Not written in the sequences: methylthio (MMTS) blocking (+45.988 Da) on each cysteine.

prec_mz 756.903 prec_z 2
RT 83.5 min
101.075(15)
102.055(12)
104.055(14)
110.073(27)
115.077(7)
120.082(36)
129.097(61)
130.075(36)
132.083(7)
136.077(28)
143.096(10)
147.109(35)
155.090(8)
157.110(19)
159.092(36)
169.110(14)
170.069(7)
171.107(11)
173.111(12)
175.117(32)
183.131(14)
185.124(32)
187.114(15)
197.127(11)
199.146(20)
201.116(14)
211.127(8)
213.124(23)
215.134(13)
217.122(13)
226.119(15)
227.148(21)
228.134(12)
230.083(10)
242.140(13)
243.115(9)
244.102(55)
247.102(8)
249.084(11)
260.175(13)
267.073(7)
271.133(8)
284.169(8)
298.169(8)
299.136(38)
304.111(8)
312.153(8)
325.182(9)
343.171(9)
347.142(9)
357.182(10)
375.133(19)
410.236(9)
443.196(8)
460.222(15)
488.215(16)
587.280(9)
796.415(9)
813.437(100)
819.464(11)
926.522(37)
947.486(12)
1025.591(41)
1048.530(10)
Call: AGDMIVLPAGIYHR
ID confidence: strong, 90%
Modified residues: none | Molecular formula: C68H109N19O18S | Monoisotopic mass: 1511.7919 Da | Matched intensity: 32% | Bonds covered: 5 of 13 | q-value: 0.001 | Observed mass: 1511.791 Da | Order not shown by the fragments: A1-M4, P8-H13
Fragment assignments: 104.06 is immonium M, 110.07 is immonium H, 136.08 is immonium Y, 157.11 is y1-H2O, 175.12 is y1, 226.12 is int PAG, 375.13 is b4, 460.22 is a5, 488.22 is b5, 587.28 is b6, 796.42 is y7-NH3, 813.44 is y7, 926.52 is y8, 1025.59 is y9

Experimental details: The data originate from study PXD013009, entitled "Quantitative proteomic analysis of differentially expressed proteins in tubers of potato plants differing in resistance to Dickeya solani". This sample is of Solanum tuberosum origin. The study compares tuber proteomes of potato cultivars and diploid Solanum hybrid clones that are highly resistant or susceptible to the soft-rot bacterium Dickeya solani. Tubers were wounded and inoculated with bacteria, mock-inoculated with water, or left intact, and sampled 8 hours later for label-free proteomics. Sample details: material: tuber tissue. Enzymatic digestion was performed using trypsin. MS/MS acquired on Q Exactive.